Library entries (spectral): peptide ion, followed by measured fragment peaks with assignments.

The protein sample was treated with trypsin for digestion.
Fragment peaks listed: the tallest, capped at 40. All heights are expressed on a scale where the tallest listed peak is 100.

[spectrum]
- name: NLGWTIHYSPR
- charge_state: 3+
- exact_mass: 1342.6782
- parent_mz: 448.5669
104.053|21
112.097|5
132.081|7
141.102|5
155.118|15
160.080|28
175.119|11 (y1)
183.112|14
187.133|15
200.138|50 (a2)
205.100|14
216.114|10
219.135|31
228.115|11
233.095|7
244.108|14
251.124|8
255.152|7
259.123|10
271.145|5
274.119|6
322.188|41
327.146|7 (int GWT-H2O)
345.156|9 (int GWT)
349.165|18
359.198|18
367.175|13
395.169|14
414.213|6 (int IHY)
440.228|6
522.267|54 (y4)
552.241|17
659.326|100 (y5)
665.330|35
766.374|33
772.411|30 (y6)
814.492|7
873.442|25
873.458|27 (y7)
1116.558|14 (y9)
Confidence: near certain, 99%